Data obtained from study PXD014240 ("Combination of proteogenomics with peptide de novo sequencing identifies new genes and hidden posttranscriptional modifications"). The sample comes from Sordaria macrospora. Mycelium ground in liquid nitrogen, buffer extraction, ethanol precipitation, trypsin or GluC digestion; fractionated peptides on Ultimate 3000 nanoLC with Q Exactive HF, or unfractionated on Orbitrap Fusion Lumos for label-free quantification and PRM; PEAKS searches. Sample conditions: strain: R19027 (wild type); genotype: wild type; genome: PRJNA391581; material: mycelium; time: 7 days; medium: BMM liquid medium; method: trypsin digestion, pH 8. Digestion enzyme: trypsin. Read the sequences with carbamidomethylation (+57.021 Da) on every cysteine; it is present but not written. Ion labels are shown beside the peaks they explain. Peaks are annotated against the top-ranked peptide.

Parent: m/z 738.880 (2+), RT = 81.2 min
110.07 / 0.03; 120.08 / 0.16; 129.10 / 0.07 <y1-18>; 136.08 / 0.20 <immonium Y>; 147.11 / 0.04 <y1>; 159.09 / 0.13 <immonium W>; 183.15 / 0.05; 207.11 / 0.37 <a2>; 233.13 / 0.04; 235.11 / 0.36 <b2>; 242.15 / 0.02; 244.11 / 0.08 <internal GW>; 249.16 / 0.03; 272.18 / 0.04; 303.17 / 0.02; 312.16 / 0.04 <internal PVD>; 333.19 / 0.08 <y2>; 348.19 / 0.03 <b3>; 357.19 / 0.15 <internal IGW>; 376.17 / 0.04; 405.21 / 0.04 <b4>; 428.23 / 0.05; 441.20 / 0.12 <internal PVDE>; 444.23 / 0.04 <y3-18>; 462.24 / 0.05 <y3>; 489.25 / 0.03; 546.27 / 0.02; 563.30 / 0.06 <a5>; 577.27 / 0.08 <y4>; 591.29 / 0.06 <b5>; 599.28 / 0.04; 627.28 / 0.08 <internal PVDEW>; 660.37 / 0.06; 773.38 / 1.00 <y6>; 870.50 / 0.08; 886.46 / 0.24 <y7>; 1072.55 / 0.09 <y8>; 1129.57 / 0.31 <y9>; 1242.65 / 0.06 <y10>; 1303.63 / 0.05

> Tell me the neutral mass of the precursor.
1475.745 Da, from (m/z − 1.00728) × 2.

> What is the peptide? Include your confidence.
1) AYIGWIPVDEWK 99%

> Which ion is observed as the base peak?
At m/z 773.38 the ion is y6, which denotes the last 6 residues (PVDEWK), charge 1+.

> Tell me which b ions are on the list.
b2, b3, b4 and b5.

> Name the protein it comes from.
CREG-like beta-barrel domain-containing protein (SMACR_05242, A0A8S8ZVR1), residues 302 to 313.

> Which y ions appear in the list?
y1, y2, y3, y4, y6, y7, y8, y9 and y10.